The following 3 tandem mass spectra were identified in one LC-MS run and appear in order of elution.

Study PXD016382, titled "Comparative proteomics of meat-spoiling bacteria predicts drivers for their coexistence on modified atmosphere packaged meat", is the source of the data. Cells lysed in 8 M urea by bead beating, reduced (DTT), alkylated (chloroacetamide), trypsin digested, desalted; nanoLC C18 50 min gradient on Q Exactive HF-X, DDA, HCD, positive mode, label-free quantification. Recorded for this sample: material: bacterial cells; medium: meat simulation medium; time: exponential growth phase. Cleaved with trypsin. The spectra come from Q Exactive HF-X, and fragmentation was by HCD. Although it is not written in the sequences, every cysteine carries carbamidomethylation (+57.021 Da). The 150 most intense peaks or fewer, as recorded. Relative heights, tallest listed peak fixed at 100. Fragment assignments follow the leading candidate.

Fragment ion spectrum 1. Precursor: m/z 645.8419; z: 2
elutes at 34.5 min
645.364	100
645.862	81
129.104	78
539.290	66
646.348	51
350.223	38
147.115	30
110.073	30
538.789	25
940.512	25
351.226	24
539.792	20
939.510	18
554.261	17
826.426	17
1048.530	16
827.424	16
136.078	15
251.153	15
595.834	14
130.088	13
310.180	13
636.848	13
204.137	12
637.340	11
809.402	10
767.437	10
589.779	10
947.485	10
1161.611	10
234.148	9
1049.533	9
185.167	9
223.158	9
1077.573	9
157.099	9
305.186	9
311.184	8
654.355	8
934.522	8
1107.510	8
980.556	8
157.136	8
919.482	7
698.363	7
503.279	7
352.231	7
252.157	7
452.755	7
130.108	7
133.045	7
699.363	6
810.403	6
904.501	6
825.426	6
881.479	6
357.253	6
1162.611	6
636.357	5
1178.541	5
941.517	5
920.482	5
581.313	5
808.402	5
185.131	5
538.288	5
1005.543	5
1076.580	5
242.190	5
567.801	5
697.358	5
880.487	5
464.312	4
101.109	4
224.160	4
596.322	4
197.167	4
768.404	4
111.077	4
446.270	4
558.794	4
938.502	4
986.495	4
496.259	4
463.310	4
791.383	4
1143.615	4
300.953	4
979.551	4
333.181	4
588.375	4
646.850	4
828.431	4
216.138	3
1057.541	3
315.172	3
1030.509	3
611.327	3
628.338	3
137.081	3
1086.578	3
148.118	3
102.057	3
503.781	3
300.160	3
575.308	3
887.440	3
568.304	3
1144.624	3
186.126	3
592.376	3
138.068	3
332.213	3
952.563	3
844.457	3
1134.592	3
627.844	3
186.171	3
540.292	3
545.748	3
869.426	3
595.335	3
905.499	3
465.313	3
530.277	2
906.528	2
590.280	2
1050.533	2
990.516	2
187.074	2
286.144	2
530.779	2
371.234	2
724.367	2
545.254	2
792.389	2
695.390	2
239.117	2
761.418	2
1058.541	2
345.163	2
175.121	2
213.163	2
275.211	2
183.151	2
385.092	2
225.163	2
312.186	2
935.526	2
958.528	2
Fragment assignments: 147.12: y1 | 234.15: y2 | 305.19: y3 | 654.36: y6 | 767.44: y7 | 904.50: y8 | 452.76: y8 2+ | 1005.54: y9 | 503.28: y9 2+ | 1134.59: y10 | 567.80: y10 2+ | 157.10: b2 | 286.14: b3 | 637.34: b6 | 724.37: b7 | 887.44: b8 | 1057.54: b10 | 130.09: y1-NH3 | 216.14: y2-H2O | 558.79: y10-H2O 2+ | 869.43: b8-H2O | 129.10: a2 | 636.85: p-H2O 2+ | 101.11: imm(K) | 102.06: imm(E) | 110.07: imm(H) | 136.08: imm(Y) | 111.08: imm(H) 13C | 130.11: a2 13C | 137.08: imm(Y) 13C | 148.12: y1 13C | 503.78: y9 2+ 13C | 568.30: y10 2+ 13C | 905.50: y8 13C | 1058.54: b10 13C
Candidate sequences:
1) GVETHLSYVASK [0.90]
Measured neutral mass: 1289.669 Da; Order not shown by the fragments: G1-V2
Looks chimeric with: KIESGSIELEGK/2 at m/z 645.36, with 204.14: y2 | 242.19: b2 | 333.18: y3 | 371.23: b3 | 446.27: y4 | 575.31: y5 | 844.46: b8 | 919.48: y9 | 1048.53: y10 | 1086.58: b10 | 1161.61: y11

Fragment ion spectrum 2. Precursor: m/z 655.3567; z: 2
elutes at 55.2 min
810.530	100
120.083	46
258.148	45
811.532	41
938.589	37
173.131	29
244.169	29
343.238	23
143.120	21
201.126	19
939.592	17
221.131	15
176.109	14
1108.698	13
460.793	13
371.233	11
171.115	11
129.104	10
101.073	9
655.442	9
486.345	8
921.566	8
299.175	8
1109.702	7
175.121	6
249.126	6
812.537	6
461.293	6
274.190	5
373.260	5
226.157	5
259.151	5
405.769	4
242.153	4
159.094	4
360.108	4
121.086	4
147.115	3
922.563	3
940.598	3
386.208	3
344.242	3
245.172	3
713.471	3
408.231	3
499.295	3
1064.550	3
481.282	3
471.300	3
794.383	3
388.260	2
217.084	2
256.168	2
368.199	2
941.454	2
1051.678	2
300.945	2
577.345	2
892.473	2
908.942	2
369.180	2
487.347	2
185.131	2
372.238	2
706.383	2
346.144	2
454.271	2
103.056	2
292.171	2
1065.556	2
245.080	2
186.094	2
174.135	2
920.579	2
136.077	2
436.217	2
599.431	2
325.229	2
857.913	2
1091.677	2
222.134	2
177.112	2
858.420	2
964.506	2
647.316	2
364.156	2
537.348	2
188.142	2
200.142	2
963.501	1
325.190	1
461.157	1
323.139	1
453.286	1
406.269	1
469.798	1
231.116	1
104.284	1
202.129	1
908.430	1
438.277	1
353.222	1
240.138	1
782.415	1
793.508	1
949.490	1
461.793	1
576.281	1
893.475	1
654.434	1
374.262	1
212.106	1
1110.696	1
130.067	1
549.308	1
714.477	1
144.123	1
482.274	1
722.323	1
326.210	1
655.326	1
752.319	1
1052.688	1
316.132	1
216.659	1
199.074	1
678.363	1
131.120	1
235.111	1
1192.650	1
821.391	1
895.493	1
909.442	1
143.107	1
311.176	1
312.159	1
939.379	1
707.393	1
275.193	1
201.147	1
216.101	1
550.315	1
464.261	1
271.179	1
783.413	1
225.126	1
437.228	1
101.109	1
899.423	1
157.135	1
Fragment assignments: 175.12: y1 | 576.28: y6 | 647.32: y7 | 794.38: y8 | 941.45: y9 | 185.13: b2 | 256.17: b3 | 157.14: a2 | 120.08: imm(F) | 121.09: imm(F) 13C
Candidate sequences:
1) IAALFFAGATGDR [0.90]
Measured neutral mass: 1308.699 Da; Order not shown by the fragments: I1-A2, G8-D12
Looks chimeric with: SLGIQPNILVVR/2 at m/z 654.91, with 201.13: b2 | 258.15: b3 | 274.19: y2 | 371.23: b4 | 373.26: y3 | 486.35: y4 | 499.30: b5 | 599.43: y5 | 713.47: y6 | 810.53: y7 | 938.59: y8 | 1051.68: y9 | 1108.70: y10

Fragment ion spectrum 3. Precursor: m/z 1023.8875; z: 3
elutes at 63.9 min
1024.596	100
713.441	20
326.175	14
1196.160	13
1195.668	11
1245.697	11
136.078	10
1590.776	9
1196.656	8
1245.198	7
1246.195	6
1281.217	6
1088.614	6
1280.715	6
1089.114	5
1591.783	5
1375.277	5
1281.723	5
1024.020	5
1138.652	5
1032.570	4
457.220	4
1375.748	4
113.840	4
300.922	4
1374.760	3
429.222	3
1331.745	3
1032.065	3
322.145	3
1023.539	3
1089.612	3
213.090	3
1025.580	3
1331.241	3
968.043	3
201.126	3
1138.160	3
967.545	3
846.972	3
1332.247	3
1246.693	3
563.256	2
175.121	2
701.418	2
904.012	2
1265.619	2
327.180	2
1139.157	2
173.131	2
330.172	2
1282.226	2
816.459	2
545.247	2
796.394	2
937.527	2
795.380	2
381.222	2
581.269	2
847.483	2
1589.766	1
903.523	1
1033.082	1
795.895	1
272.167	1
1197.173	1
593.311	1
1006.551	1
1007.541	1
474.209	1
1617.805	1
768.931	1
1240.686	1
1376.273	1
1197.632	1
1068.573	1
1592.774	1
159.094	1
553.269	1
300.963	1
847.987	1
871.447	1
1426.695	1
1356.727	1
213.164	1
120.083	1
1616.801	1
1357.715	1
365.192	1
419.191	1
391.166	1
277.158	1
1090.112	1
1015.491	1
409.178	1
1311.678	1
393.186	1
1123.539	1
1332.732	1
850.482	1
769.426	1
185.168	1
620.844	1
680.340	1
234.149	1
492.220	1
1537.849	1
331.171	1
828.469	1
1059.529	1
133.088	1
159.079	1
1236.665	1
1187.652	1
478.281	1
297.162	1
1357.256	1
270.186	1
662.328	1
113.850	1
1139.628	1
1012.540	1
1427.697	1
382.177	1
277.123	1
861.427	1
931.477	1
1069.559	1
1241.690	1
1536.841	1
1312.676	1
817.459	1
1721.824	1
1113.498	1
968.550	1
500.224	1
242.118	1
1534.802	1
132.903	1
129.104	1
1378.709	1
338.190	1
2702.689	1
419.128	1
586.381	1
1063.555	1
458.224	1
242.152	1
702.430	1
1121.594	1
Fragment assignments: 175.12: y1 | 338.19: y2 | 701.42: y5 | 931.48: y7 | 1240.69: y10 | 620.84: y10 2+ | 1536.84: y13 | 768.93: y13 2+ | 846.97: y14 2+ | 903.52: y15 2+ | 967.55: y16 2+ | 1032.07: y17 2+ | 1088.61: y18 2+ | 1195.67: y20 2+ | 1245.20: y21 2+ | 1280.72: y22 2+ | 1331.24: y23 2+ | 1374.76: y24 2+ | 159.08: b2 | 322.15: b3 | 409.18: b4 | 581.27: b6 | 680.34: b7 | 1012.54: y8-H2O | 391.17: b4-H2O | 492.22: b5-H2O | 563.26: b6-H2O | 662.33: b7-H2O | 871.45: b16-NH3 2+ | 553.27: a6 | 297.16: PQA internal | 136.08: imm(Y) | 769.43: y13 2+ 13C | 968.04: y16 2+ 13C | 968.55: y16 2+ 13C2 | 1032.57: y17 2+ 13C | 1089.11: y18 2+ 13C | 1089.61: y18 2+ 13C2 | 1090.11: y18 2+ 13C3 | 1196.16: y20 2+ 13C | 1196.66: y20 2+ 13C2 | 1241.69: y10 13C | 1245.70: y21 2+ 13C | 1246.20: y21 2+ 13C2 | 1246.69: y21 2+ 13C3 | 1281.22: y22 2+ 13C | 1281.72: y22 2+ 13C2 | 1282.23: y22 2+ 13C3 | 1331.75: y23 2+ 13C | 1332.25: y23 2+ 13C2 | 1537.85: y13 13C
Candidate sequences:
1) TGYSTAVDVLEQLRPQAPIVDDILHYR [0.99]
Measured neutral mass: 3068.641 Da; Order not shown by the fragments: T1-G2, D8-V9, P15-A17, P18-V20, I23-H25